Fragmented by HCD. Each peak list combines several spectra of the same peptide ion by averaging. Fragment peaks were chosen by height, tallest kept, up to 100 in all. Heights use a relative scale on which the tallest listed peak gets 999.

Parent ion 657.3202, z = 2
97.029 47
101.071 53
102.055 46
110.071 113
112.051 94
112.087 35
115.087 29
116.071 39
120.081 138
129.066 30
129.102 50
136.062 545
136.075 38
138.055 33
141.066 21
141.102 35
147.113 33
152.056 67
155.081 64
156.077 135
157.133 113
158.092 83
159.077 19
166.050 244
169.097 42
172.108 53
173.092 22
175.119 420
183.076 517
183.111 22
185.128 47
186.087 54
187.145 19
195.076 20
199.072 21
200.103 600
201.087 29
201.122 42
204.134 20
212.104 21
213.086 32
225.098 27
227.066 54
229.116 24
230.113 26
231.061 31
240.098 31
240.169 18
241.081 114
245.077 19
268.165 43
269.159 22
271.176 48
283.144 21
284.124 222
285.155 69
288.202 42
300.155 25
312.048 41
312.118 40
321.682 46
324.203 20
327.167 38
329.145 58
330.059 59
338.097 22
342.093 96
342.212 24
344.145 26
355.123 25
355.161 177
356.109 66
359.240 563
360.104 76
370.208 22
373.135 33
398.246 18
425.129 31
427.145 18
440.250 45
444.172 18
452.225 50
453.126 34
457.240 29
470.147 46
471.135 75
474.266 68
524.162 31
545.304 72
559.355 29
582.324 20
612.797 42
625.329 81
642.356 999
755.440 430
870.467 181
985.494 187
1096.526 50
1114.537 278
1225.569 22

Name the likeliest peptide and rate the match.
* AQEN(deam)DLPADALR [very high, 99%]

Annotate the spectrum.
y_6: 642.356
b_2: 200.103
y_3: 359.240
b_2-NH3: 183.076
y_7: 755.440
y_1: 175.119
y_10: 1114.537
int(PAD): 284.124
y_9: 985.494
y_8: 870.467
int(PADA): 355.161
int(AL-CO): 157.133
int(EN(deam)D-H2O): 342.093
y_1-NH3: 158.092
y_6-NH3: 625.329
int(EN(deam)D): 360.104
y_5: 545.304
y_4: 474.266
b_3: 329.145
int(EN(deam)-H2O): 227.066
imm. Q: 101.071
a_2: 172.108
y_10-H2O: 1096.526
y_2-NH3: 271.176
int(AL): 185.128
imm. E: 102.055
y_6++: 321.682
int(DL-CO): 201.122
y_11-H2O++: 612.797
int(PA): 169.097
y_2: 288.202
b_3-NH3: 312.118
imm. R-NH3: 112.087
int(PA-CO): 141.102
int(QEN(deam)): 373.135
int(N(deam)D): 231.061
y_4-NH3: 457.240
int(N(deam)DL): 344.145
int(QEN(deam)-H2O): 355.123
int(DAL): 300.155
int(DL): 229.116
y_3-NH3: 342.212
y_11-NH3: 1225.569
int(EN(deam)): 245.077
b_4: 444.172
b_4-NH3: 427.145

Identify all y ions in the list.
y1, y2, y3, y4, y5, y6, y7, y8, y9 and y10.

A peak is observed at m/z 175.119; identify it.
That peak, m/z 175.119, is y_1: the last residue (R), charge 1+.

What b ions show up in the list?
b2, b3 and b4.